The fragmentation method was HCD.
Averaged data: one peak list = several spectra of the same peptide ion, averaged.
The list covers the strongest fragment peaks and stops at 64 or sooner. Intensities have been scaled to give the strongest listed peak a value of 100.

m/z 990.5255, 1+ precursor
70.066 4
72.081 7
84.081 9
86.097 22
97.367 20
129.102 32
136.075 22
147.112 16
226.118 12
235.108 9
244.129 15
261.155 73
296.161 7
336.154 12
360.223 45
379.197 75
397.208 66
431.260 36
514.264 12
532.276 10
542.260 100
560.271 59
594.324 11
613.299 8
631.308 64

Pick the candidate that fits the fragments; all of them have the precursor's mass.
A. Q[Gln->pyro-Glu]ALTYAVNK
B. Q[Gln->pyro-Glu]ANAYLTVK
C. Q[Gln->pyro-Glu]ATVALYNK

Answer: A

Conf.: confident
Peak identities: 147.11 (y1 +K); 261.16 (y2 +N); 360.22 (y3 +V); 431.26 (y4 +A); 594.32 (y5 +Y); 296.16 (b3 +Q[Gln->pyro-Glu]AL); 397.21 (b4 +T); 560.27 (b5 +Y); 631.31 (b6 +A); 129.10 (y1-H2O); 379.20 (b4-H2O); 542.26 (b5-H2O); 613.30 (b6-H2O); 532.28 (a5); 235.11 (int YA); 336.15 (int TYA); 72.08 (V immonium); 84.08 (K-NH3 immonium); 86.10 (L/I immonium); 136.08 (Y immonium)